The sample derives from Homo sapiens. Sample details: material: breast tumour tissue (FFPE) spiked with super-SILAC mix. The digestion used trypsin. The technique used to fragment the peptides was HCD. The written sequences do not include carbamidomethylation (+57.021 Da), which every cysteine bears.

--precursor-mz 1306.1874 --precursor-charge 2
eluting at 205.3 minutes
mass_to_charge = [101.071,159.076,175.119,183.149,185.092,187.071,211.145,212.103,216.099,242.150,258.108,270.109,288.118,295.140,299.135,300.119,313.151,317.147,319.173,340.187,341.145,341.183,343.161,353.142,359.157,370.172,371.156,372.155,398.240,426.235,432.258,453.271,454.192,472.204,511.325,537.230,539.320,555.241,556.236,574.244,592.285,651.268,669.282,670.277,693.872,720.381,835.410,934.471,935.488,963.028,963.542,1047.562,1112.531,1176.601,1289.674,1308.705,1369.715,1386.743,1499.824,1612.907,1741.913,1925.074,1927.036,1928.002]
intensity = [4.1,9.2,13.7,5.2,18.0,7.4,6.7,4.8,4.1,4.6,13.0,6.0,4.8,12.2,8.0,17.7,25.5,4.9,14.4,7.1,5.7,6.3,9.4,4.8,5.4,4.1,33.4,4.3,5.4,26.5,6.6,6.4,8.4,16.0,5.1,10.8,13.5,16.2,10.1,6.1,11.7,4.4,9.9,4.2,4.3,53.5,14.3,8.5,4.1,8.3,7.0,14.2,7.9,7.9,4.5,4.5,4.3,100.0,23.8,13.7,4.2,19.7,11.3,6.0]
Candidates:
1. [Carbamyl]-AANATTNPSQLLPLELVDKCIGSR [confident, 99%]
Formula: C110H187N33O38S; Monoisotopic mass: 2610.3436 Da; Precursor mass error: +6.4 ppm; Intensity explained: 64%; Bond coverage: 14 of 23; Source protein: U6 snRNA-associated Sm-like protein LSm5 (LSM5, Q9Y4Y9); Taxon: Homo sapiens
Annotation:
mz,ion
1386.743,y12
720.381,y6
426.235,int. PSQL
313.151,int. TNP
1499.824,y13
185.092,int. PS
319.173,y3
835.410,y7
1047.562,y9
1612.907,y14
175.119,y1
539.320,int. PSQLL
295.140,int. TNP-H2O
592.285,y5
556.236,b6-NH3
934.471,y8
963.028,y17(2+)
299.135,int. NPS
1176.601,y10
1112.531,b11
340.187,int. PLE
211.145,int. LP
432.258,y4
453.271,int. LPLE
183.149,int. LP-CO
317.147,int. TTN
212.103,int. NP
242.150,int. QL
1289.674,y11
1369.715,y12-NH3
693.872,y12(2+)
670.277,b7-NH3
216.099,int. TN
101.071,imm Q